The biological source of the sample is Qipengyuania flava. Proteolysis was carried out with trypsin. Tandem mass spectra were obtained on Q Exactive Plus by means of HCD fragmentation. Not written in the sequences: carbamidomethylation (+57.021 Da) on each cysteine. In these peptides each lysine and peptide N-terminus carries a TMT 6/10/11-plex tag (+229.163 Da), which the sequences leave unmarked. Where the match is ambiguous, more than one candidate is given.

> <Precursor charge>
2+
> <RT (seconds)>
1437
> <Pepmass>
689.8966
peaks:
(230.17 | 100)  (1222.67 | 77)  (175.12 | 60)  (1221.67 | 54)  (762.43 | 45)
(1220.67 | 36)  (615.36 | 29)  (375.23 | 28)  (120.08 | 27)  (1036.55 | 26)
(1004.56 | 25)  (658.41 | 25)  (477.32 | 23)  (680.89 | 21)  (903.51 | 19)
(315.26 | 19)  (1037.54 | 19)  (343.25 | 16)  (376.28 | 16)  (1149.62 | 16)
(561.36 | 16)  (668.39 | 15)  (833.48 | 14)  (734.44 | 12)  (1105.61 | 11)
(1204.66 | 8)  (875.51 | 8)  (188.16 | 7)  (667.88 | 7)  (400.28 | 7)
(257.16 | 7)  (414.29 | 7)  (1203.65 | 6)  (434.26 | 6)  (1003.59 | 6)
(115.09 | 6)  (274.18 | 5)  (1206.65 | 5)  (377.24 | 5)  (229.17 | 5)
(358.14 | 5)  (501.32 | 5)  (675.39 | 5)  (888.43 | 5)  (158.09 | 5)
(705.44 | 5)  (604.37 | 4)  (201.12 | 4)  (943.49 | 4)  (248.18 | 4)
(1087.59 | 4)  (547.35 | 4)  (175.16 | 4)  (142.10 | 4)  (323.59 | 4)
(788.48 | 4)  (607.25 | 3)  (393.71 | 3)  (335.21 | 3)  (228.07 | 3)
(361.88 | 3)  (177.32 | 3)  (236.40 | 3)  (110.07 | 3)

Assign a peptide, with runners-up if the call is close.
LGTNFIETVR
Confidence: 99%

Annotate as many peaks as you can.
- imm. F, 120.08
- y1-NH3, 158.09
- y1, 175.12
- intact tag, 230.17
- y2-NH3, 257.16
- y2, 274.18
- a1, 315.26
- b1, 343.25
- y3, 375.23
- b2, 400.28
- b3, 501.32
- b4, 615.36
- p-H2O²⁺, 680.89
- a5, 734.44
- b5, 762.43
- b6, 875.51
- b7, 1004.56
- y9, 1036.55
- b8-H2O, 1087.59
- b8, 1105.61
Probably co-isolated: FGIGAIDTK (2+, m/z 690.42): y1 376.28, b2 434.26, y2 477.32, b3 547.35, b4 604.37, b6 788.48, b7 903.51